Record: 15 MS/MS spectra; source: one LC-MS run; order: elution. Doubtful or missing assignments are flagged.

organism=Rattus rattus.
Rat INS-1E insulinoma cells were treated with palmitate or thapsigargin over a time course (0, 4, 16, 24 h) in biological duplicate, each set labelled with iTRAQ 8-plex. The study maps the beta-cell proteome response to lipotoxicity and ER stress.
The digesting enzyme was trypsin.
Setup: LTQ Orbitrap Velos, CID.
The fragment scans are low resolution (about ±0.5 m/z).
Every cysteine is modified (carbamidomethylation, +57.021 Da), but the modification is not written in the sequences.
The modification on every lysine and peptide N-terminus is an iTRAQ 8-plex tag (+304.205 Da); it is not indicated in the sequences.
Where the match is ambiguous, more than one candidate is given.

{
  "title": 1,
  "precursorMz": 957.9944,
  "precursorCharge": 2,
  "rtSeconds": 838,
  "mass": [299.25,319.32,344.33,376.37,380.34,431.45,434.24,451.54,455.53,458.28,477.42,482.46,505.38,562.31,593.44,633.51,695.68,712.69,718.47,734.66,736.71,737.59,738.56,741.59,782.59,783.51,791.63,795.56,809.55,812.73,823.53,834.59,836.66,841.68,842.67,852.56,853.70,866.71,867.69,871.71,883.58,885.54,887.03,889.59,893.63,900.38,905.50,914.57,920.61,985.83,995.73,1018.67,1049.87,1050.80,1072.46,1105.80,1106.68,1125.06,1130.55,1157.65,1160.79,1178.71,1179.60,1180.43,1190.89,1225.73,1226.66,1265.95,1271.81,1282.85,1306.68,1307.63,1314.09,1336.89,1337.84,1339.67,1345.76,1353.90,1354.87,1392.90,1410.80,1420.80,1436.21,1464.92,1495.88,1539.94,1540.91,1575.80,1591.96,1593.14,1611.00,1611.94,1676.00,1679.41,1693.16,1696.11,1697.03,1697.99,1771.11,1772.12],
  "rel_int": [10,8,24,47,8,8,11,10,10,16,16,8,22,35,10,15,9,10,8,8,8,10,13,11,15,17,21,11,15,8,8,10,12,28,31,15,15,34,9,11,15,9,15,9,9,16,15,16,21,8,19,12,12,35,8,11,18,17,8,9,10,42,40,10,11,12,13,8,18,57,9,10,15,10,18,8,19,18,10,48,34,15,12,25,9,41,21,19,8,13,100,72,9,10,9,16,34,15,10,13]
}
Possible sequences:
  AEGAGTEEEGTQK - firm, 99%
Molecular formula: C65[13C]14H131N21[15N]2O31; Precursor mass error: -2.6 ppm; Bond coverage: 10 of 12; Stretches of unproven order: G10-Q12
Matched peaks:
mz,ion
1282.85,y9
376.37,b1
1178.71,b9
1539.94,y12
1410.80,y11
866.71,y5
1464.92,b12
505.38,b2
920.61,b7
791.63,b6
1540.91,y12 M+1
995.73,y6
1106.68,y7-H2O
1353.90,y10
477.42,a2
633.51,b4
1225.73,y8
451.54,y1
737.59,y4
1336.89,b11 or y10-NH3
1160.79,b9-H2O
1354.87,y10 M+1
867.69,y5 M+1
1265.95,y9-NH3

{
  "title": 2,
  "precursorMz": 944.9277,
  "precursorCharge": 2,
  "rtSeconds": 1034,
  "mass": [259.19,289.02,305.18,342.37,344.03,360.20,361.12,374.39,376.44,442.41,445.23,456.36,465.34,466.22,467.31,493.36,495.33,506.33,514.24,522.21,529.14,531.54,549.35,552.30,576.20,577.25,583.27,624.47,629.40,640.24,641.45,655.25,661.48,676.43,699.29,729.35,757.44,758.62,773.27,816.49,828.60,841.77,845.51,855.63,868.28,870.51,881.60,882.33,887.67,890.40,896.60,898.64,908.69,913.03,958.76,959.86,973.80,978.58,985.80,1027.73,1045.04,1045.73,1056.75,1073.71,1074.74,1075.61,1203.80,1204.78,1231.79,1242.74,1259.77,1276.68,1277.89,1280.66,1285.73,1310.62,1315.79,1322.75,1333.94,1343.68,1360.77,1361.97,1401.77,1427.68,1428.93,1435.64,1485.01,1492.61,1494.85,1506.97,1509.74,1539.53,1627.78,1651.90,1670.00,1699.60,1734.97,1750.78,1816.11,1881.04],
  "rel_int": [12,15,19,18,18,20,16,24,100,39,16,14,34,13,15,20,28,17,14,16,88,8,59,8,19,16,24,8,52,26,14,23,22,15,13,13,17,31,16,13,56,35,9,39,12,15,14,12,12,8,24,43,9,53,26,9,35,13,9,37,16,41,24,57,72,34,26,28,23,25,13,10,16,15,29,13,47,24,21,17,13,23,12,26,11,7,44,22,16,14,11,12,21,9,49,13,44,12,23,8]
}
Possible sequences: no confident match

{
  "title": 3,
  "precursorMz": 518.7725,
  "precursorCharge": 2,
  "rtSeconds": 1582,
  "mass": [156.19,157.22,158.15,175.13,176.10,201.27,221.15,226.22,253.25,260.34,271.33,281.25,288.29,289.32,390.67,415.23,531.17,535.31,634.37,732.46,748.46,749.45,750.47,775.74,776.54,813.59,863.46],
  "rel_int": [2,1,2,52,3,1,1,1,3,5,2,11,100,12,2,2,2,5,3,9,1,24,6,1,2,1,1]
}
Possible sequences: unidentified

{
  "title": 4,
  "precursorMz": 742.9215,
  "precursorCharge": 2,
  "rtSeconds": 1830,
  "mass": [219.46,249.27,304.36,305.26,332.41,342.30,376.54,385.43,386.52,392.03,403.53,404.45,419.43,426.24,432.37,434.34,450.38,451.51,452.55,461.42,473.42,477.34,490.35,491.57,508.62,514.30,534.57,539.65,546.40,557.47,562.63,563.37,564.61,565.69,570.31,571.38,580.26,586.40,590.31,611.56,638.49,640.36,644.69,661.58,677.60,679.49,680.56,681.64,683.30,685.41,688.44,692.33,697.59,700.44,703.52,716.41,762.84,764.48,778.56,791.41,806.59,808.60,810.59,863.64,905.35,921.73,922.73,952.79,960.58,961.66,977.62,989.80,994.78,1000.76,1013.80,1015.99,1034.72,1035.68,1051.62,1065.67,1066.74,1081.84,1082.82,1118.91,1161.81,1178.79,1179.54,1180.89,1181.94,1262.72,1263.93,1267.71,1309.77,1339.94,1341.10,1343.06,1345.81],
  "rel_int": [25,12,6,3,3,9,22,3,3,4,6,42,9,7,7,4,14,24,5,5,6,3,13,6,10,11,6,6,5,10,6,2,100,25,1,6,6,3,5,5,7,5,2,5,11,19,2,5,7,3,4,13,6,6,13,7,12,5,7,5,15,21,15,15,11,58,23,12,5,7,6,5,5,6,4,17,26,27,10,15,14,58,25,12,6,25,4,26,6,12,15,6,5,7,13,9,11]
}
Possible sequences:
  VSADEDLK - firm, 99%
Molecular formula: C50[13C]14H109N15[15N]2O22; Precursor mass error: -4.0 ppm; Bond coverage: 7 of 7; Stretches of unproven order: none
Matched peaks:
mz,ion
564.61,y2
1081.84,y7
921.73,b6
404.45,b1
1034.72,b7
565.69,y2 M+1
1082.82,y7 M+1
451.51,y1
922.73,b6 M+1
376.54,a1
808.60,y4
679.49,y3
806.59,b5
677.60,b4
778.56,a5
977.62,y6-NH3
562.63,b3
473.42,b2-H2O
534.57,a3
452.55,y1 M+1
661.58,y3-H2O
994.78,y6
680.56,y3 M+1

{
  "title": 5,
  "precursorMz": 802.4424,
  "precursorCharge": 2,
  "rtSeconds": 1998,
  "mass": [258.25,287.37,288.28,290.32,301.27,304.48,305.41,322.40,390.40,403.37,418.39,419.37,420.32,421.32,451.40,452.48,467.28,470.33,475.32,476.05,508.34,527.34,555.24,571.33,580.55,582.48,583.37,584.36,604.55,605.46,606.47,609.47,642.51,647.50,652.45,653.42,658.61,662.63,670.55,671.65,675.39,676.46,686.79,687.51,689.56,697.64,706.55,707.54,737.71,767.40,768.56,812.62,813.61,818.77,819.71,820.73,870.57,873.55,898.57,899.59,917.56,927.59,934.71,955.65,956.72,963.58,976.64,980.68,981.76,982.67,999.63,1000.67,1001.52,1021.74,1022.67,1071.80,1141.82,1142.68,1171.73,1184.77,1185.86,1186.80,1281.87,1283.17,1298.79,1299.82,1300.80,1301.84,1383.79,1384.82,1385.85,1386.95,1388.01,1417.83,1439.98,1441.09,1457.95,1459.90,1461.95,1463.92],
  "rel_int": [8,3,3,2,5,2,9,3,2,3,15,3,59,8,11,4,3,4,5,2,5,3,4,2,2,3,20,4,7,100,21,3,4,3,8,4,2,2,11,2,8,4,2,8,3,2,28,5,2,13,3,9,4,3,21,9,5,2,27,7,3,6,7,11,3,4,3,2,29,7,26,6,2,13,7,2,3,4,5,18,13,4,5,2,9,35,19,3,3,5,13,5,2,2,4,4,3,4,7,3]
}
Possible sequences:
  DYSDITPGK - firm, 99%
Molecular formula: C57[13C]14H114N16[15N]2O23; Precursor mass error: -0.8 ppm; Bond coverage: 7 of 8; Stretches of unproven order: P7-G8
Matched peaks:
mz,ion
605.46,y3
420.32,b1
706.55,y4
898.57,b5
999.63,b6
819.71,y5
606.47,y3 M+1
583.37,b2
1184.77,y8
1021.74,y7
767.40,b4-H2O
1185.86,y8 M+1
670.55,b3
451.40,y1
820.73,y5 M+1
652.45,b3-H2O
421.32,b1 M+1
899.59,b5 M+1
934.71,y6
1022.67,y7 M+1
1000.67,b6 M+1
707.54,y4 M+1
870.57,a5
584.36,b2 M+1
452.48,y1 M+1
653.42,b3-H2O M+1
642.51,a3
689.56,y4-NH3
768.56,b4-H2O M+1
671.65,b3 M+1

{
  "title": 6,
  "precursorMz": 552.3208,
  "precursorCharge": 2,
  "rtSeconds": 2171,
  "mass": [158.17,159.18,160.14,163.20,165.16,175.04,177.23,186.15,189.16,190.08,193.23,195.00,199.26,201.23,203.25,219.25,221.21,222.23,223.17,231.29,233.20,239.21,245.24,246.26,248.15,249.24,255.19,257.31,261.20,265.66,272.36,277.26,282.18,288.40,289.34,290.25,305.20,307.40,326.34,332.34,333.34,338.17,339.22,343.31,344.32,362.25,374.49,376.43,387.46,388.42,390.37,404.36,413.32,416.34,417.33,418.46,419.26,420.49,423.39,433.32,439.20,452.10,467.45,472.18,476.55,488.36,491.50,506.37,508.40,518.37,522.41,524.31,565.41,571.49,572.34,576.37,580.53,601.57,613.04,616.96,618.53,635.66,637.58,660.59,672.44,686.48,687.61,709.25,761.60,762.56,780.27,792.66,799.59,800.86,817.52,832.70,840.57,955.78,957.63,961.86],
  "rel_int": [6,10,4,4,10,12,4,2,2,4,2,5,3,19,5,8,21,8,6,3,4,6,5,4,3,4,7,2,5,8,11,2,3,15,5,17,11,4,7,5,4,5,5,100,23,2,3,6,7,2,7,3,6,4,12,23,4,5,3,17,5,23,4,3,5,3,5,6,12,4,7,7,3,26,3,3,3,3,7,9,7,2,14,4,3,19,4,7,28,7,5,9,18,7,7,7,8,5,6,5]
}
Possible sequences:
  LDIDAPR - good, 85%
Molecular formula: C41[13C]7H82N13[15N]O15; Precursor mass error: -1.7 ppm; Bond coverage: 4 of 6; Stretches of unproven order: I3-D4, P6-R7
Matched peaks:
mz,ion
343.31,y3
761.60,b4
571.49,y5
418.46,b1
686.48,y6
272.36,y2
832.70,b5
326.34,y3-NH3
618.53,a3
390.37,a1
762.56,b4 M+1
419.26,b1 M+1
687.61,y6 M+1
572.34,y5 M+1

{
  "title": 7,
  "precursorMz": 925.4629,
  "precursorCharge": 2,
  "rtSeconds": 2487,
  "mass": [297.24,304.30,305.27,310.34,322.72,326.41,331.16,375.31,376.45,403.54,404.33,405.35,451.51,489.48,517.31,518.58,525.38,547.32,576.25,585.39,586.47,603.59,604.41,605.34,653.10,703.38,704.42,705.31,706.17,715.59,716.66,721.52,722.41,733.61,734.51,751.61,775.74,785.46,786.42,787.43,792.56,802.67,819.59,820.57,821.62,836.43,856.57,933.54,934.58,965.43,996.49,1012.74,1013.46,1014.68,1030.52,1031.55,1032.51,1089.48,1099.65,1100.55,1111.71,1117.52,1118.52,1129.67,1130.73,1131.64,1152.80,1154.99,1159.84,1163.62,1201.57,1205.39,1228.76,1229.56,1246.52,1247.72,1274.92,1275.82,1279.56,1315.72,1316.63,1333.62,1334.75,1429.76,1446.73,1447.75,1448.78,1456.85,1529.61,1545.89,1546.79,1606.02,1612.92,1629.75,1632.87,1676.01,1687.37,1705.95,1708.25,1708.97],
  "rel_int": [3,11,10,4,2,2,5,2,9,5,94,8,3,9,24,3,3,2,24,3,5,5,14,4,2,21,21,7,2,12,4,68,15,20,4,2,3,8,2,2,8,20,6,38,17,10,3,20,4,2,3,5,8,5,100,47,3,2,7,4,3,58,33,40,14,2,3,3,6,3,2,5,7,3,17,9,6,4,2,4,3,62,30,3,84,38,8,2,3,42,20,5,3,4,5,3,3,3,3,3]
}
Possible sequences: no reliable match

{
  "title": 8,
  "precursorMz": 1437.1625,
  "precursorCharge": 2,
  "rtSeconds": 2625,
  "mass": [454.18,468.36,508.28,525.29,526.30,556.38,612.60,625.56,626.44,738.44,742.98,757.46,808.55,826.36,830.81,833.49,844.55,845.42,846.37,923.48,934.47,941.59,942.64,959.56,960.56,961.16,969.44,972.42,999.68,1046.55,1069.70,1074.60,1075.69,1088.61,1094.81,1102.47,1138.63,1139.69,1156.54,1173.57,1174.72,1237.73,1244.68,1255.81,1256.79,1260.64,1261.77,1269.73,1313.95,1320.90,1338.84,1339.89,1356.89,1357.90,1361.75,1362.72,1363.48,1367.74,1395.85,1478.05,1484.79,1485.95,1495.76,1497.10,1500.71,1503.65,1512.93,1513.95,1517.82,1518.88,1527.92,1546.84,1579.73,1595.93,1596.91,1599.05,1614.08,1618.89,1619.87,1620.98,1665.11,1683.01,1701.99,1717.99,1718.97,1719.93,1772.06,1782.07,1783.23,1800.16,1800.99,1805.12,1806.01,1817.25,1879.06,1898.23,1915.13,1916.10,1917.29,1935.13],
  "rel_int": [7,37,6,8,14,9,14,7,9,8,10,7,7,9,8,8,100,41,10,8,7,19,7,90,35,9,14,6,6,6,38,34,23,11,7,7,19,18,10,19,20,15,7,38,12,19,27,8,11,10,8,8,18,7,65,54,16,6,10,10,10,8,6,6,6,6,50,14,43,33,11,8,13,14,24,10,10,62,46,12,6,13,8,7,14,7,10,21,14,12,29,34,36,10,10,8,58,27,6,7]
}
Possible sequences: unknown

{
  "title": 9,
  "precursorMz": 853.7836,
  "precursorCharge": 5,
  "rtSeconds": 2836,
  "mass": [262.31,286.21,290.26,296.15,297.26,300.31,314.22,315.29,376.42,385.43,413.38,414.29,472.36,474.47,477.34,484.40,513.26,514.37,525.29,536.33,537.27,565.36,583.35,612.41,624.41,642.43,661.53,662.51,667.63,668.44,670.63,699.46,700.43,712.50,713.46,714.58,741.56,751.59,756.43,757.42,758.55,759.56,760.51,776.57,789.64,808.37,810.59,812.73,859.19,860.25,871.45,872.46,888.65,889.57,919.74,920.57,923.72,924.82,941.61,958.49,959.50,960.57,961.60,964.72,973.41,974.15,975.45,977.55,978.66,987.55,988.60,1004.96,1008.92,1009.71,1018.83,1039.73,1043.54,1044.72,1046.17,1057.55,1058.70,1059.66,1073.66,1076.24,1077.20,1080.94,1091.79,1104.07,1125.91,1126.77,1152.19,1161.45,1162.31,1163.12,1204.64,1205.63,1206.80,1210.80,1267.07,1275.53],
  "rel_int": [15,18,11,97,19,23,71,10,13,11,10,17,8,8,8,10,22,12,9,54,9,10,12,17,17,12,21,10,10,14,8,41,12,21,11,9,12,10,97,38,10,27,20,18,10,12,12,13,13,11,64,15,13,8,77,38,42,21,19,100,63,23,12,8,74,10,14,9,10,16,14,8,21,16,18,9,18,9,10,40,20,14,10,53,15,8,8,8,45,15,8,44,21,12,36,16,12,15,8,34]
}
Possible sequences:
  SM(ox)QPGSDQNHFCQPTDVAVEPSTGAVFVSDGYCNSR - firm, 98%
Molecular formula: C171[13C]7H270N51[15N]O64S3; Precursor mass error: -0.5 ppm; Bond coverage: 16 of 35; Stretches of unproven order: S1-Q13, P14-D16, S22-V26, S35-R36
Matched peaks:
mz,ion
958.49,y8
756.43,y6
919.74,b13++
973.41,y18++
871.45,y7
959.50,y8 M+1
536.33,y4
1076.24,b16++
1125.91,b17++
1161.45,b18++
923.72,y17++
699.46,y5
1057.55,y9
757.42,y6 M+1
1204.64,y10
1275.53,b20++
1058.70,y9 M+1
1205.63,y10 M+1
872.46,y7 M+1
262.31,y2
1210.80,b19++
376.42,y3
859.19,y16++
700.43,y5 M+1
810.59,y15++
537.27,y4 M+1
1152.19,b18-H2O++

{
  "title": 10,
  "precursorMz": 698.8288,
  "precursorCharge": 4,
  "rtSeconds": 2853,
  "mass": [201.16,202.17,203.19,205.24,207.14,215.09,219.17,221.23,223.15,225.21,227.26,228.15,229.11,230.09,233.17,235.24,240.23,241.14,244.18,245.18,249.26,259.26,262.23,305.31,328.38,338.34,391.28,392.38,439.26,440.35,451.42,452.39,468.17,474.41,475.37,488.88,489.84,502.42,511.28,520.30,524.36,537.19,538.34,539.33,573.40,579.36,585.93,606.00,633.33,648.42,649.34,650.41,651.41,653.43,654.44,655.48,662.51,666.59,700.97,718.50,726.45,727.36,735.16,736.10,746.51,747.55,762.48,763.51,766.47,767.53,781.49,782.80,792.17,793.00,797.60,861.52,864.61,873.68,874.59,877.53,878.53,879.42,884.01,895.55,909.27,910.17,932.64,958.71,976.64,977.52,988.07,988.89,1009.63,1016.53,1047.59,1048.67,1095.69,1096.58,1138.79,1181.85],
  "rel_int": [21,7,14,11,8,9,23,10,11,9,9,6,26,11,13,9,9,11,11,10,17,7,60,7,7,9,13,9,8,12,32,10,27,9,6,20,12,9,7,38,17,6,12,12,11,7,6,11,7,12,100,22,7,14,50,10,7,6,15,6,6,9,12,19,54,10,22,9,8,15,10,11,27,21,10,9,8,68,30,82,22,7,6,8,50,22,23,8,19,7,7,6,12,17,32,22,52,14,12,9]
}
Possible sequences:
  SQEIDVAYICSESSSHEDYIR - firm, 99%
Molecular formula: C111[13C]7H182N31[15N]O44S; Precursor mass error: -1.9 ppm; Bond coverage: 8 of 20; Stretches of unproven order: S1-Q2, I9-D18, Y19-R21
Matched peaks:
mz,ion
649.34,b3
877.53,b5
873.68,y14++
909.27,y15++
520.30,b2
1047.59,b7
451.42,y3
792.17,y13++
762.48,b4
650.41,b3 M+1
1048.67,b7 M+1
878.53,b5 M+1
976.64,b6
452.39,y3 M+1
763.51,b4 M+1
977.52,b6 M+1
726.45,y12-H2O++

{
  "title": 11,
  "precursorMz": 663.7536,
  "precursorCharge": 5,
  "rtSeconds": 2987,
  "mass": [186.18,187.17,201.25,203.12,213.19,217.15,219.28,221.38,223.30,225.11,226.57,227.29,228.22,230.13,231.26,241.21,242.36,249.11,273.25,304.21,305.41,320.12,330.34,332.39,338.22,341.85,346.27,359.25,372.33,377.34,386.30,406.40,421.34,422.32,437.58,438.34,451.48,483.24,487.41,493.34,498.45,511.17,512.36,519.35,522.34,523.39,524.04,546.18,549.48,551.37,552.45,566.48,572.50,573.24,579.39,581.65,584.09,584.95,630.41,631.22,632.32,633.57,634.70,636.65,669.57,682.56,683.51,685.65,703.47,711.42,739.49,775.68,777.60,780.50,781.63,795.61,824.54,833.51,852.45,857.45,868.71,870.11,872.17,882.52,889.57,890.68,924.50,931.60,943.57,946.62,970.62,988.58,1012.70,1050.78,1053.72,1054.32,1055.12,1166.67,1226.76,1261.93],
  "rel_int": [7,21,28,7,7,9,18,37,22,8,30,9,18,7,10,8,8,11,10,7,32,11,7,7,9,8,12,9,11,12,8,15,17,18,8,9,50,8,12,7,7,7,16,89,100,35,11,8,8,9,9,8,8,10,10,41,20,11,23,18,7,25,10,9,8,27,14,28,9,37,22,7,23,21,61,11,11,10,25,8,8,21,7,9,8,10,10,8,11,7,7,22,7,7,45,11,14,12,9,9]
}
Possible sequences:
  TIYVSGQIGM(ox)DPSSGQLVPGGVAEEAK - good, 90%
Molecular formula: C130[13C]14H236N36[15N]2O48S; Precursor mass error: -0.3 ppm; Bond coverage: 11 of 26; Stretches of unproven order: G6-Q7, G9-V18, P19-A23
Matched peaks:
mz,ion
522.34,y2
519.35,b2
781.63,b4
451.48,y1
1053.72,b7
581.65,y9++
523.39,y2 M+1
226.57,y1++
682.56,b3
633.57,y3-H2O
780.50,y4
406.40,b1
683.51,b3 M+1
1166.67,b8
634.70,y3-H2O M+1
833.51,y5-H2O
868.71,b5

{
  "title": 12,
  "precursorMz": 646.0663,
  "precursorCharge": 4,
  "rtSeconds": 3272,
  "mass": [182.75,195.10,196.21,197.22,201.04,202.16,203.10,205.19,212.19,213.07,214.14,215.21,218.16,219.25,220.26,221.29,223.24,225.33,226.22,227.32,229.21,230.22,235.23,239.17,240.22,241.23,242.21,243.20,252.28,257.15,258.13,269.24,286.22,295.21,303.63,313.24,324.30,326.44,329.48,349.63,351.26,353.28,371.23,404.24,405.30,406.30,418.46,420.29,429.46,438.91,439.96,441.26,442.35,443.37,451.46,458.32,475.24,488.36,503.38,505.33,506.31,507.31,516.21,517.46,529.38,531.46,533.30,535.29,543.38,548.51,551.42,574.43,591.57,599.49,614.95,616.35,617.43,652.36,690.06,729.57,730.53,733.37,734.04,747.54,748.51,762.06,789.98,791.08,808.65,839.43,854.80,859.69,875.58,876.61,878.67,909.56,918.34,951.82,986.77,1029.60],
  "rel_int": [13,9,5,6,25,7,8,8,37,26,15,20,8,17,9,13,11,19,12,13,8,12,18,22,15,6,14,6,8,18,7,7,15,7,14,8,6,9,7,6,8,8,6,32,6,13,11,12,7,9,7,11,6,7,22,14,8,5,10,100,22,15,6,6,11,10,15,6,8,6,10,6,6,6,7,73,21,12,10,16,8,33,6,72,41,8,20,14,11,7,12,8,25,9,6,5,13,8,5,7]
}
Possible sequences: no confident match

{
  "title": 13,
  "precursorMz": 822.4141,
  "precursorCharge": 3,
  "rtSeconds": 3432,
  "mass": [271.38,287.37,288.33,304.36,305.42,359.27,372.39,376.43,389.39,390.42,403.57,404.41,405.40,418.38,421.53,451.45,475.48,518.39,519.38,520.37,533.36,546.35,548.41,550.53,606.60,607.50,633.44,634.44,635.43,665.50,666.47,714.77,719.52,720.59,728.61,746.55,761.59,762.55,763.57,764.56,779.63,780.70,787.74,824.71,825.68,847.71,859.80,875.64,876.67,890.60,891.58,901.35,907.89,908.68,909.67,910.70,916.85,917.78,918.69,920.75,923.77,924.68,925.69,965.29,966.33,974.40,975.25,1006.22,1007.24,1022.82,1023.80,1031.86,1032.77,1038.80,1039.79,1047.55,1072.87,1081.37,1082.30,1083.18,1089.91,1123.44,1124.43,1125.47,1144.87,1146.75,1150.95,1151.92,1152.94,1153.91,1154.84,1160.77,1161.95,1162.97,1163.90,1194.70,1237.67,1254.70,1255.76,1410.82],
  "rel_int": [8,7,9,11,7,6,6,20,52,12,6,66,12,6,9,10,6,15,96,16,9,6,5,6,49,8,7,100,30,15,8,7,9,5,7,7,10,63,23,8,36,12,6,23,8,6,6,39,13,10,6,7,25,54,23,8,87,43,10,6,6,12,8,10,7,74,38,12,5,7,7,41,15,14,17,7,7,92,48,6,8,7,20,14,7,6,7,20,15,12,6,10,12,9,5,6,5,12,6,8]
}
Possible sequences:
  VDDQIYSEFRENFETLR - firm, 99%
Molecular formula: C102[13C]7H165N28[15N]O36; Precursor mass error: +1.1 ppm; Bond coverage: 11 of 16; Stretches of unproven order: Y6-E8, F9-R10, E11-N12, L16-R17
Matched peaks:
mz,ion
634.44,b3
519.38,b2
916.85,y14++
974.40,y15++
404.41,b1
762.55,b4
908.68,y7
389.39,y3
606.60,y9++
1031.86,y16++
875.64,b5
779.63,y6 or b10++
635.43,b3 M+1
763.57,b4 M+1
909.67,y7 M+1
376.43,a1
520.37,b2 M+1
665.50,y5
518.39,y4
876.67,b5 M+1
390.42,y3 M+1
1254.70,b8
405.40,b1 M+1
890.60,y7-H2O
965.29,y15-H2O++
761.59,y6-H2O
288.33,y2
1089.91,b15++
666.47,y5 M+1
1410.82,y11-NH3
271.38,y2-NH3
1194.70,y9-NH3
1255.76,b8 M+1
372.39,y3-NH3

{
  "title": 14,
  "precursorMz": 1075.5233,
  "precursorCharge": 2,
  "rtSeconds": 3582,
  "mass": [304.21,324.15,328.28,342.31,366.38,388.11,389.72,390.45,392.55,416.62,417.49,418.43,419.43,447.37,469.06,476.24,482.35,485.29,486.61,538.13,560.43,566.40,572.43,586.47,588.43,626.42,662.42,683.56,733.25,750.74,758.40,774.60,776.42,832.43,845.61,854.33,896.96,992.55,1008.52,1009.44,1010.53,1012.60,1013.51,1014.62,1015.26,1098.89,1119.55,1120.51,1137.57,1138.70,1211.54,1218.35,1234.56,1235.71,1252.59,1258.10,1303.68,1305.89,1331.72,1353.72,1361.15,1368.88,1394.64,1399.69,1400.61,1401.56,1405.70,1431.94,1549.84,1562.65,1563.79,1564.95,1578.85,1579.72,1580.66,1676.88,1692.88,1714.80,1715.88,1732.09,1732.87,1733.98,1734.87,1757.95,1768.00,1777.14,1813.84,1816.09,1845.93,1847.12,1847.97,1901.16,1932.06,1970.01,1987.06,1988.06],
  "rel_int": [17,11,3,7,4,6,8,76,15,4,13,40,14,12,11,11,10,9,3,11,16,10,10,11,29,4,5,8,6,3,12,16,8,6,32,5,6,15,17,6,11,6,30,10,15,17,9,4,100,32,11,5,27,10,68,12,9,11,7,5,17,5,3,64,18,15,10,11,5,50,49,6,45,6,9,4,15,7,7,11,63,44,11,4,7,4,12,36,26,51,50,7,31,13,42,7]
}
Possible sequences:
  LGIYFDEYSGESFYR - firm, 99%
Molecular formula: C94[13C]7H140N21[15N]O30; Precursor mass error: +0.4 ppm; Bond coverage: 10 of 14; Stretches of unproven order: G2-I3, G10-E11, F13-R15
Matched peaks:
mz,ion
1137.57,y9
390.45,a1
1252.59,y10
1399.69,y11
1732.87,y14
1562.65,y12
1563.79,y12 M+1
1578.85,b11
1733.98,y14 M+1
418.43,b1
845.61,y7
1138.70,y9 M+1
1013.51,b6
588.43,b3
1234.56,y10-H2O
1400.61,y11 M+1
1008.52,y8
560.43,a3 or y9-H2O++
419.43,b1 M+1
758.40,y6
447.37,a2
1305.89,b8
572.43,y4
1014.62,b6 M+1
1235.71,y10-H2O M+1
485.29,y3
1119.55,y9-H2O
1714.80,y14-H2O
1579.72,b11 M+1
1009.44,y8 M+1

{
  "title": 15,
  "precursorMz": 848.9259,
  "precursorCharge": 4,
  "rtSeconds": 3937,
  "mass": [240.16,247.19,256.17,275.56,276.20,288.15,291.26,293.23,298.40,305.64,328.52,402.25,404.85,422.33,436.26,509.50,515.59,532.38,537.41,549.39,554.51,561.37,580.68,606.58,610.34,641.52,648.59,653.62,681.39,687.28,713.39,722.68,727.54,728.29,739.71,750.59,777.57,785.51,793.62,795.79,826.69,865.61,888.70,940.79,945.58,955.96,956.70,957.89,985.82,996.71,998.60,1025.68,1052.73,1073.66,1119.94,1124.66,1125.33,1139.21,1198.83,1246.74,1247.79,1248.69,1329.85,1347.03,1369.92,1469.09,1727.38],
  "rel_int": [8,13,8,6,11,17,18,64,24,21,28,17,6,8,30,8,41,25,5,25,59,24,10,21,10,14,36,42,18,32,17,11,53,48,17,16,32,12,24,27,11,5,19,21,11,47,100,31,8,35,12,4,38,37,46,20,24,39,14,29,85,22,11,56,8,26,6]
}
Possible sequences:
  GFAFVEYEVPEAAQLALEQM(ox)NSVM(ox)LGGR - good, 90%
Molecular formula: C143[13C]7H234N37[15N]O47S2; Precursor mass error: +0.3 ppm; Bond coverage: 14 of 27; Stretches of unproven order: G1-F2, Y7-E8, E11-E18, M20-N21, L25-R28
Matched peaks:
mz,ion
1247.79,b8
1347.03,b9
727.54,b4
955.96,b6
1073.66,y20++
648.59,y6
996.71,y9
549.39,y5
532.38,y5-NH3
1248.69,b8 M+1
1124.66,y10
402.25,y4
1329.85,b21++
722.68,b10++
826.69,b5
580.68,b3
509.50,b2
275.56,y5++